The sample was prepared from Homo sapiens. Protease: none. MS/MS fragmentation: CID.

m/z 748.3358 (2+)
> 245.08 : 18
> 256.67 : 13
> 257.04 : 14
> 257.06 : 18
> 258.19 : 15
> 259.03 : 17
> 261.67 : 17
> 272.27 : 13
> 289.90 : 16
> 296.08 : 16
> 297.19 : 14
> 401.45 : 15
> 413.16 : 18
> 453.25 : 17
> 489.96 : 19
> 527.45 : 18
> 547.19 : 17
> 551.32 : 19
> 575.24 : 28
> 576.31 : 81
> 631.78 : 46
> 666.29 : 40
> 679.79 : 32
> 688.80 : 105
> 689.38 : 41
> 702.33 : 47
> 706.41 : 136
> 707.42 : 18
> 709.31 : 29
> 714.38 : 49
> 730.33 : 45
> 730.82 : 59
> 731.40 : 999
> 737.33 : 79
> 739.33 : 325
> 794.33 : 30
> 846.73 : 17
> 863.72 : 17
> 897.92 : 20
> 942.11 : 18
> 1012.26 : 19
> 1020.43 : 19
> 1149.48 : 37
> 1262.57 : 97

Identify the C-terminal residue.
Threonine, T.

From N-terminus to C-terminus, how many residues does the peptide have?
Residue count: 15.

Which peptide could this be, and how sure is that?
HGTPGSEAGPEELNT 0.99

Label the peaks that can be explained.
575.24 b12++; 631.78 b13++; 666.29 b7; 679.79 b14-H2O++; 688.80 b14++; 702.33 y6; 737.33 b8; 739.33 precursor-H2O++; 794.33 b9; 1020.43 b11; 1149.48 b12; 1262.57 b13

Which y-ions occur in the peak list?
y6.